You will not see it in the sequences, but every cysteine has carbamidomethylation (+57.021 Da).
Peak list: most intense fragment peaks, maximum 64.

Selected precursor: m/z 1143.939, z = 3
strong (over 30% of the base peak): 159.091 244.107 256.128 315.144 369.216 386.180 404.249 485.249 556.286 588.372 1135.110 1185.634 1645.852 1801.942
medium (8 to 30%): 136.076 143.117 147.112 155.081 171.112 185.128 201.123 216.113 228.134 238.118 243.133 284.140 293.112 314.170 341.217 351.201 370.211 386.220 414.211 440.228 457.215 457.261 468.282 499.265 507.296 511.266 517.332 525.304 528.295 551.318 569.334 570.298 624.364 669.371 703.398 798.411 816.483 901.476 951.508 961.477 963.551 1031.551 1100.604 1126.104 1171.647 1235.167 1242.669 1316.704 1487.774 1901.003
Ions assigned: 147.112 (y1+ +K) | 404.249 (y4+ +GSI) | 517.332 (y5+ +L) | 588.372 (y6+ +A) | 703.398 (y7+ +D) | 816.483 (y8+ +I) | 963.551 (y9+ +F) | 1100.604 (y10+ +H) | 1171.647 (y11+ +A) | 1242.669 (y12+ +A) | 1487.774 (y15+ +GST) | 1645.852 (y17+ +GT) | 1801.942 (y19+ +GV) | 901.476 (y19++) | 1901.003 (y20+ +V) | 1135.110 (y24++) | 1185.634 (y25++ +T) | 1235.167 (y26++ +V) | 1316.704 (y27++ +Y) | 171.112 (b2+ +AV) | 228.134 (b3+ +G) | 414.211 (b4+ +W) | 485.249 (b5+ +A) | 556.286 (b6+ +A) | 669.371 (b7+ +L) | 798.411 (b8+ +E) | 961.477 (b9+ +Y) | 1126.104 (y24-H2O++) | 143.117 (a2+) | 386.220 (a4+) | 528.295 (a6+) | 155.081 (int PG) | 185.128 (int AL) | 201.123 (int VT) | 216.113 (int GW-CO) | 238.118 (int TPG-H2O) | 243.133 (int LE) | 244.107 (int GW) | 256.128 (int TPG) | 293.112 (int EY) | 314.170 (int ALE) | 315.144 (int GWA) | 386.180 (int GWAA) | 468.282 (int PGTIV) | 525.304 (int PGTIVG) | 136.076 (imm Y) | 159.091 (imm W)
Proposed peptide: AVGWAALEYVTPGTIVGVGTGSTAAHFIDALGSIK (confident, 99%)
Mods: none
Theoretical neutral mass: 3428.7980 Da
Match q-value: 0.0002
Precursor neutral mass: 3428.795 Da
Stretches of unproven order: A1-V2, P12-I15, G17-V18, G19-T20, G21-T23, G32-I34

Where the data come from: The enzyme used for digestion was trypsin. The peptide ions were fragmented by HCD; the mass spectrometer was Q Exactive HF.